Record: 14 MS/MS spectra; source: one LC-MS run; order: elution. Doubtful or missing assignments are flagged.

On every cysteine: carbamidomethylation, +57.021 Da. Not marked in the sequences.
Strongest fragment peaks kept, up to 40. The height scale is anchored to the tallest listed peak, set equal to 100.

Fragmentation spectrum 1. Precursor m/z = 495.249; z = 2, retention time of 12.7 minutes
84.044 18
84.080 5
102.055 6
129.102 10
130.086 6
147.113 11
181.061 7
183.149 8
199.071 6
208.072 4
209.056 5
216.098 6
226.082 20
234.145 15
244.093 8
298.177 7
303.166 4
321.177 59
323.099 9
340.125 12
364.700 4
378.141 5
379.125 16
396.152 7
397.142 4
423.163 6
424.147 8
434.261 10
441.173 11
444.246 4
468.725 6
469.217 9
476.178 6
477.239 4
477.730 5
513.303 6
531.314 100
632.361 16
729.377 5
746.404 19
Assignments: 147.113 is y1 +K | 234.145 is y2 +S | 321.177 is y3 +S | 434.261 is y4 +I | 531.314 is y5 +P | 632.361 is y6 +T | 746.404 is y7 +N | 244.093 is b2 +EN | 129.102 is y1-H2O | 130.086 is y1-NH3 | 303.166 is y3-H2O | 513.303 is y5-H2O | 729.377 is y7-NH3 | 364.700 is y7-H2O 2+ | 226.082 is b2-H2O | 340.125 is b3-H2O | 441.173 is b4-H2O | 102.055 is a1 | 216.098 is a2 | 298.177 is PIS internal | 84.044 is E-H2O immonium | 84.080 is K-NH3 immonium
Best hit: ENNTPISSK
Reliability: confident
Alternative assignments: none close
Mods: none
Calculated mass: 988.4825 Da
Matched intensity: 75%
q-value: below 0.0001

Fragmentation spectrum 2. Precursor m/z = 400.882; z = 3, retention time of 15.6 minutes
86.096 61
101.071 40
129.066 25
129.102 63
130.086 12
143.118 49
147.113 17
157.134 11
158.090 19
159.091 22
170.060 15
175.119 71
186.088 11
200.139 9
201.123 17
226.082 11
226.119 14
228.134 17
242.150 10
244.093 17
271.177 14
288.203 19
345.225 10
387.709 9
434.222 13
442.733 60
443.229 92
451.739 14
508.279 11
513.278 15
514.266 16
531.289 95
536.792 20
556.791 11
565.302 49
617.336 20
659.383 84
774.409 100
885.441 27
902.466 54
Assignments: 175.119 is y1 +R | 288.203 is y2 +I | 345.225 is y3 +G | 531.289 is y5 +EG | 659.383 is y6 +K | 774.409 is y7 +D | 387.709 is y7 2+ | 902.466 is y8 +Q | 451.739 is y8 2+ | 508.279 is y9 2+ +L | 536.792 is y10 2+ +G | 565.302 is y11 2+ +G | 129.066 is b2 +AG | 186.088 is b3 +G | 271.177 is y2-NH3 | 513.278 is y5-H2O | 514.266 is y5-NH3 | 885.441 is y8-NH3 | 442.733 is y8-H2O 2+ | 443.229 is y8-NH3 2+ | 556.791 is y11-NH3 2+ | 101.071 is a2 | 228.134 is GGL internal | 242.150 is LQ internal | 244.093 is QD internal | 86.096 is L/I immonium
Best hit: AGGLQDKEGGIR
Reliability: confident
Alternative assignments: none close
Mods: none
Calculated mass: 1199.6258 Da
Matched intensity: 77%
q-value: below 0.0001

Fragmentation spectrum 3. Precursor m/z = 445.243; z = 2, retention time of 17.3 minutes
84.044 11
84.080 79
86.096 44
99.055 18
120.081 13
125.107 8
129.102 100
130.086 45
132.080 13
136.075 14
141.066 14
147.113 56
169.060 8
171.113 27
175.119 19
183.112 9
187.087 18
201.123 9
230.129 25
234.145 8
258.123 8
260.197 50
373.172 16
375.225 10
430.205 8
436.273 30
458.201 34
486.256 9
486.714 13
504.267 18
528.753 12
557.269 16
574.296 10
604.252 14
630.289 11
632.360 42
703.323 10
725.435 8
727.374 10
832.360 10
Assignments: 147.113 is y1 +K | 260.197 is y2 +L | 375.225 is y3 +D | 504.267 is y4 +E | 632.360 is y5 +K | 258.123 is b2 +AW | 630.289 is b5 +KED | 129.102 is y1-H2O | 130.086 is y1-NH3 | 486.256 is y4-H2O | 230.129 is a2 | 373.172 is KED internal | 84.044 is E-H2O immonium | 84.080 is K-NH3 immonium | 86.096 is L/I immonium
Best hit: AWKEDLK
Reliability: confident
Alternative assignments: none close
Mods: none
Calculated mass: 888.4705 Da
Matched intensity: 60%
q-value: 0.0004

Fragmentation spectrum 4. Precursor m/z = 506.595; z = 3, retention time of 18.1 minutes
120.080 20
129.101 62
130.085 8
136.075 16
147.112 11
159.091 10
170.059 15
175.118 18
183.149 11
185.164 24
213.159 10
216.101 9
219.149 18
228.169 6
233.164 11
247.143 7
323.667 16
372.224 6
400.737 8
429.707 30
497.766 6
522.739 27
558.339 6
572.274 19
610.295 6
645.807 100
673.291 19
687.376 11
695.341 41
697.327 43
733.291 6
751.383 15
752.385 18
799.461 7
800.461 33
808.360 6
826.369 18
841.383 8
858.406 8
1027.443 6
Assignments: 175.118 is y1 +R | 323.667 is y5 2+ | 858.406 is y7 +PD | 429.707 is y7 2+ | 522.739 is y9 2+ +GE | 572.274 is y10 2+ +V | 645.807 is y11 2+ +F | 695.341 is y12 2+ +V | 228.169 is b2 +KV | 841.383 is y7-NH3 | 1027.443 is y9-NH3 | 219.149 is VF-CO internal | 247.143 is VF internal | 120.080 is F immonium
Best hit: KVFVGEPDEEGRR
Reliability: confident
Alternative assignments: none close
Mods: none
Calculated mass: 1516.7634 Da
Matched intensity: 45%
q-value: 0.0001

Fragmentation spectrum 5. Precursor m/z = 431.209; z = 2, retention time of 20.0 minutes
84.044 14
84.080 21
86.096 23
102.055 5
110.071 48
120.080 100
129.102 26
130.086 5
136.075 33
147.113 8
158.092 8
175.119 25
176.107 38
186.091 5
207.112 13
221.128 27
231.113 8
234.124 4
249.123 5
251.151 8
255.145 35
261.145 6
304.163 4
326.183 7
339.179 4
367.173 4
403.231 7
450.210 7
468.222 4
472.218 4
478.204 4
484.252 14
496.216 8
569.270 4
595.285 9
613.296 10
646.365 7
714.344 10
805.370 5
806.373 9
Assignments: 255.145 is y2 +HV | 326.183 is y3 +A | 484.252 is y5 +GT | 613.296 is y6 +E | 714.344 is y7 +T | 249.123 is b2 +FT | 595.285 is y6-H2O | 231.113 is b2-H2O | 221.128 is a2 | 367.173 is GTAH internal | 84.044 is E-H2O immonium | 102.055 is E immonium | 110.071 is H immonium | 120.080 is F immonium
Best hit: FTEGTAHV
Reliability: confident
Alternative assignments: none close
Mods: none
Calculated mass: 860.4028 Da
Matched intensity: 50%
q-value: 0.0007

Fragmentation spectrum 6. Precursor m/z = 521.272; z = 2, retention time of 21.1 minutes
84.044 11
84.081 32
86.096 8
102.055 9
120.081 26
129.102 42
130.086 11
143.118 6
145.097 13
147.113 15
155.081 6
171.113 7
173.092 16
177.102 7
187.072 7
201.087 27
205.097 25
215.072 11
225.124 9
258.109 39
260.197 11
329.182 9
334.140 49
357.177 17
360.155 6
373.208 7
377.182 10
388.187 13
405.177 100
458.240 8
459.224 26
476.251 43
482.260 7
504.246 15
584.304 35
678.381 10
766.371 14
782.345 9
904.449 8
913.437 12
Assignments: 147.113 is y1 +K | 260.197 is y2 +L | 766.371 is y7 | 913.437 is y8 +F | 782.345 is b7 | 129.102 is y1-H2O | 130.086 is y1-NH3 | 84.081 is K-NH3 immonium | 86.096 is L/I immonium | 120.081 is F immonium
Best hit: KFGYGNDLK
Reliability: fairly confident
Alternative assignments: none close
Mods: none
Calculated mass: 1040.5291 Da
Matched intensity: 24%
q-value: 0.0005

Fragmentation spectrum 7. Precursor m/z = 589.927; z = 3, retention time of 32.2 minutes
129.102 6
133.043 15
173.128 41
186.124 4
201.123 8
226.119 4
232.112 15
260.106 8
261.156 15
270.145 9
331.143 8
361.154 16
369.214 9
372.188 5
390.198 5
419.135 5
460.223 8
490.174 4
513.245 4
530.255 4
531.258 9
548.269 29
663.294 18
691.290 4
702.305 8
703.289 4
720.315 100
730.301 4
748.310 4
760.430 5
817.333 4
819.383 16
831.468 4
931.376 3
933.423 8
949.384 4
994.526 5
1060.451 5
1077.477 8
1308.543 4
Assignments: 261.156 is y2 +NK | 390.198 is y3 +E | 548.269 is y5 +GT | 663.294 is y6 +D | 720.315 is y7 +G | 819.383 is y8 +V | 933.423 is y9 +N | 1077.477 is y11 +GS | 1308.543 is y13 +AC | 201.123 is b2 +SL | 361.154 is b3 +C | 460.223 is b4 +V | 531.258 is b5 +A | 691.290 is b6 +C | 748.310 is b7 +G | 949.384 is b9 +SN | 129.102 is y1-H2O | 372.188 is y3-H2O | 530.255 is y5-H2O | 702.305 is y7-H2O | 703.289 is y7-NH3 | 1060.451 is y11-NH3 | 513.245 is b5-H2O | 730.301 is b7-H2O | 817.333 is b8-H2O | 931.376 is b9-H2O | 173.128 is a2 | 232.112 is CV-CO internal | 260.106 is CV internal | 331.143 is CVA internal | 419.135 is CGSN internal | 133.043 is C(cam) immonium
Best hit: SLCVACGSNVGDGTENK
Reliability: confident
Alternative assignments: none close
Mods: only the fixed ones
Calculated mass: 1766.7563 Da
Matched intensity: 90%
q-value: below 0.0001

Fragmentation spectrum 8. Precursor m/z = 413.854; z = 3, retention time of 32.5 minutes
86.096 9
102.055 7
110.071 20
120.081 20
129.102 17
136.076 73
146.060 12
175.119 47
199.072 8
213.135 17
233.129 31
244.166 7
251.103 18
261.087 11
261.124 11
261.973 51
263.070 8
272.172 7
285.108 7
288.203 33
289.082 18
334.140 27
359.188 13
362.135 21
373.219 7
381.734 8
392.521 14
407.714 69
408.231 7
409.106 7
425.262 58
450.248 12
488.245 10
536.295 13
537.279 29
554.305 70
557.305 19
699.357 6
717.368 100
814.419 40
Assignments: 175.119 is y1 +R | 288.203 is y2 +I | 425.262 is y3 +H | 213.135 is y3 2+ | 554.305 is y4 +E | 717.368 is y5 +Y | 359.188 is y5 2+ | 814.419 is y6 +P | 407.714 is y6 2+ | 263.070 is b2 +M(+15.99)D | 536.295 is y4-H2O | 537.279 is y4-NH3 | 699.357 is y5-H2O | 199.072 is b2-CH4SO | 362.135 is b3-CH4SO | 392.521 is precursor-CH4SO 3+ | 233.129 is YP-CO internal | 261.124 is YP internal | 86.096 is L/I immonium | 102.055 is E immonium | 110.071 is H immonium | 136.076 is Y immonium
Best hit: M(+15.99)DYPYEHIR
Reliability: confident
Alternative assignments: none close
Mods: oxidation on M1
Calculated mass: 1238.5390 Da
Matched intensity: 73%
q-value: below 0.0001

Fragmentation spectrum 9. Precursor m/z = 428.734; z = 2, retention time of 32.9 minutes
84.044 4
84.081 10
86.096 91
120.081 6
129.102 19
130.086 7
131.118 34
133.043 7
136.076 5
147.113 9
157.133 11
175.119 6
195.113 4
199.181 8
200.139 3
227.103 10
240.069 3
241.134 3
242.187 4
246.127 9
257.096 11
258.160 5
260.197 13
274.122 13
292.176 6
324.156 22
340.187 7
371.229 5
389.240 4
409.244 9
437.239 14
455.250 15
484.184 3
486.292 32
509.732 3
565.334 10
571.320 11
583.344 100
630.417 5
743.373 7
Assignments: 147.113 is y1 +K | 260.197 is y2 +I | 389.240 is y3 +E | 486.292 is y4 +P | 583.344 is y5 +P | 292.176 is y5 2+ | 743.373 is y6 +C | 274.122 is b2 +IC | 129.102 is y1-H2O | 130.086 is y1-NH3 | 242.187 is y2-H2O | 371.229 is y3-H2O | 565.334 is y5-H2O | 246.127 is a2 | 195.113 is PP internal | 227.103 is PE internal | 324.156 is PPE internal | 340.187 is PEI internal | 437.239 is PPEI internal | 484.184 is CPPE internal | 84.044 is E-H2O immonium | 84.081 is K-NH3 immonium | 86.096 is L/I immonium | 133.043 is C(cam) immonium
Best hit: ICPPEIK
Reliability: tentative
Alternative assignments: LCPPEIK (tentative)

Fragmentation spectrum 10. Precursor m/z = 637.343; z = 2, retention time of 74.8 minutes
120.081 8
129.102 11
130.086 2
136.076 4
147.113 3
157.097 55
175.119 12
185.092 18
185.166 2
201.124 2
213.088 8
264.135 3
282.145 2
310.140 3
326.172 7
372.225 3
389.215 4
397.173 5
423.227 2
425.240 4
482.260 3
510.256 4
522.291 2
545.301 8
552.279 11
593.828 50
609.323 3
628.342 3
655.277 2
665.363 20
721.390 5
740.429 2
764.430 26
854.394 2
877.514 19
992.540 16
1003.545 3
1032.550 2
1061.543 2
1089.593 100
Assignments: 175.119 is y1 +R | 389.215 is y3 +VD | 552.279 is y4 +Y | 665.363 is y5 +L | 764.430 is y6 +V | 877.514 is y7 +I | 992.540 is y8 +D | 1089.593 is y9 +P | 545.301 is y9 2+ | 593.828 is y10 2+ +P | 185.092 is b2 +SP | 282.145 is b3 +P | 397.173 is b4 +D | 510.256 is b5 +I | 609.323 is b6 +V | 264.135 is b3-H2O | 157.097 is a2 | 482.260 is a5 | 628.342 is precursor-H2O 2+ | 213.088 is PD internal | 310.140 is PPD internal | 326.172 is PDI internal | 423.227 is PPDI internal | 425.240 is PDIV internal | 522.291 is PPDIV internal | 136.076 is Y immonium
Best hit: SPPDIVLYVDR
Reliability: confident
Alternative assignments: none close
Mods: none
Calculated mass: 1272.6714 Da
Matched intensity: 89%
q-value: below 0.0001

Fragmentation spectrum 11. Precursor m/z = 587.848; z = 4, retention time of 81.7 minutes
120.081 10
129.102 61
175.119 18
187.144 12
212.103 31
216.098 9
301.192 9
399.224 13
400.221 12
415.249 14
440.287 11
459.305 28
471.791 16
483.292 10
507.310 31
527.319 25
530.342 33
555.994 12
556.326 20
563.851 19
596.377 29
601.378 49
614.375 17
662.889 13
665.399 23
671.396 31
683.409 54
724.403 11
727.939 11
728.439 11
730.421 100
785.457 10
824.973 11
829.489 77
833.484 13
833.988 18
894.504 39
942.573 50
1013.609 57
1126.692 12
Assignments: 175.119 is y1 +R | 459.305 is y4 +GVK | 530.342 is y5 +A | 601.378 is y6 +A | 301.192 is y6 2+ | 730.421 is y7 +E | 829.489 is y8 +V | 415.249 is y8 2+ | 942.573 is y9 +L | 471.791 is y9 2+ | 1013.609 is y10 +A | 507.310 is y10 2+ | 1126.692 is y11 +L | 563.851 is y11 2+ | 614.375 is y12 2+ +T | 671.396 is y13 2+ +N | 727.939 is y14 2+ +L | 833.484 is y16 2+ +PN | 555.994 is y16 3+ | 483.292 is b5 | 596.377 is b6 +L | 683.409 is b7 +S | 894.504 is b9 +PN | 662.889 is y13-NH3 2+ | 824.973 is y16-NH3 2+ | 665.399 is b7-H2O | 129.102 is a2 | 212.103 is PN internal | 216.098 is NT internal | 399.224 is PTLS internal | 400.221 is NTLA internal | 440.287 is KPTL internal | 556.326 is y16 3+ iso1 | 728.439 is y14 2+ iso1 | 833.988 is y16 2+ iso1
Best hit: GVKPTLSPNLNTLALVEAAGVKR
Reliability: confident
Alternative assignments: none close
Mods: none
Calculated mass: 2347.3587 Da
Matched intensity: 93%
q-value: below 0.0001

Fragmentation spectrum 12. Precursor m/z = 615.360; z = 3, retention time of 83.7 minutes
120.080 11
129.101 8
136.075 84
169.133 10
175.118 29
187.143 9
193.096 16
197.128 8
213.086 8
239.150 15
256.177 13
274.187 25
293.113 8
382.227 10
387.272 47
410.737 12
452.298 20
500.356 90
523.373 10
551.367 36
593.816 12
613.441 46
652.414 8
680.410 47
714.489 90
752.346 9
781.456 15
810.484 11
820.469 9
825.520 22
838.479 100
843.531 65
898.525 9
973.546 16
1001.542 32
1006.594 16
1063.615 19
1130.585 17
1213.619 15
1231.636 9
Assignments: 175.118 is y1 +R | 274.187 is y2 +V | 387.272 is y3 +L | 500.356 is y4 +L | 613.441 is y5 +L | 714.489 is y6 +T | 843.531 is y7 +E | 1006.594 is y8 +Y | 1063.615 is y9 +G | 256.177 is b2 +VR | 452.298 is b4 +PV | 551.367 is b5 +V | 680.410 is b6 +E | 781.456 is b7 +T | 838.479 is b8 +G | 1001.542 is b9 +Y | 1130.585 is b10 +E | 1231.636 is b11 +T | 825.520 is y7-H2O | 239.150 is b2-NH3 | 120.080 is b2-NH3 2+ | 382.227 is b7-H2O 2+ | 820.469 is b8-H2O | 410.737 is b8-H2O 2+ | 1213.619 is b11-H2O | 523.373 is a5 | 652.414 is a6 | 810.484 is a8 | 973.546 is a9 | 169.133 is PV-CO internal | 197.128 is PV internal | 293.113 is YE internal | 136.075 is Y immonium
Best hit: VRPVVETGYETLLLVR
Reliability: confident
Alternative assignments: none close
Mods: none
Calculated mass: 1843.0567 Da
Matched intensity: 93%
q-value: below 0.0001

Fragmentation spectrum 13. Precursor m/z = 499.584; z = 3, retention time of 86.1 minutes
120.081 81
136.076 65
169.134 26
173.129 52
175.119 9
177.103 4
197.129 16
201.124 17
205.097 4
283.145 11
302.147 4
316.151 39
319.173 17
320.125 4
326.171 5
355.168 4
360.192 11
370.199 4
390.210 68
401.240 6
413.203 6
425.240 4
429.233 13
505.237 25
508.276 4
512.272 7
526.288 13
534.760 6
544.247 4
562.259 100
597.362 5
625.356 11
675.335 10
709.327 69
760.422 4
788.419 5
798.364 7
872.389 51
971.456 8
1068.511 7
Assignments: 175.119 is y1 +R | 319.173 is y3 +GS | 390.210 is y4 +A | 505.237 is y5 +D | 562.259 is y6 +G | 709.327 is y7 +F | 355.168 is y7 2+ | 872.389 is y8 +Y | 971.456 is y9 +V | 1068.511 is y10 +P | 534.760 is y10 2+ | 201.124 is b2 +SL | 316.151 is b3 +D | 429.233 is b4 +L | 526.288 is b5 +P | 625.356 is b6 +V | 788.419 is b7 +Y | 302.147 is y3-NH3 | 544.247 is y6-H2O | 508.276 is b5-H2O | 173.129 is a2 | 401.240 is a4 | 597.362 is a6 | 760.422 is a7 | 169.134 is PV-CO internal | 177.103 is FG-CO internal | 197.129 is PV internal | 205.097 is FG internal | 320.125 is FGD internal | 326.171 is DLP internal | 360.192 is PVY internal | 425.240 is DLPV internal | 120.081 is F immonium | 136.076 is Y immonium
Best hit: SLDLPVYFGDAGSR
Reliability: confident
Alternative assignments: none close
Mods: none
Calculated mass: 1495.7307 Da
Matched intensity: 94%
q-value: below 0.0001

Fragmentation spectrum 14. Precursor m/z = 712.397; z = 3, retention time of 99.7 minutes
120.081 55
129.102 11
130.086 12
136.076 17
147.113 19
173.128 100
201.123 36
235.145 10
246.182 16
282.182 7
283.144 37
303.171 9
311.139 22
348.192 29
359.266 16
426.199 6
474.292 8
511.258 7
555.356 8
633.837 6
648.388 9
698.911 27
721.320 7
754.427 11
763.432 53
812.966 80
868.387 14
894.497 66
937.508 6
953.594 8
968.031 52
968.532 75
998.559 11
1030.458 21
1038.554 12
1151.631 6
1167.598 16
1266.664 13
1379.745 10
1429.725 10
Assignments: 147.113 is y1 +K | 246.182 is y2 +V | 359.266 is y3 +L | 474.292 is y4 +D | 555.356 is y10 2+ | 648.388 is y12 2+ +AD | 698.911 is y13 2+ +T | 763.432 is y14 2+ +E | 812.966 is y15 2+ +V | 894.497 is y16 2+ +Y | 968.031 is y17 2+ +F | 201.123 is b2 +SL | 348.192 is b3 +F | 511.258 is b4 +Y | 129.102 is y1-H2O | 130.086 is y1-NH3 | 754.427 is y14-H2O 2+ | 173.128 is a2 | 283.144 is FY-CO internal | 311.139 is FY internal | 120.081 is F immonium | 136.076 is Y immonium | 968.532 is y17 2+ iso1
Best hit: SLFYVETADRPGLLVDLVK
Reliability: confident
Alternative assignments: none close
Mods: none
Calculated mass: 2134.1674 Da
Matched intensity: 82%
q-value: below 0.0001

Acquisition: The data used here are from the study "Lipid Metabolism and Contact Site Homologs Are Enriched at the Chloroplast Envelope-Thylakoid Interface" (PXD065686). Material from Lathyrus oleraceus was analysed. Experimental condition: material: chloroplast membrane fraction; extract: sucrose gradient membrane fraction, in-gel tryptic digest. The protein sample was treated with trypsin for digestion. Instrument used: Orbitrap Eclipse.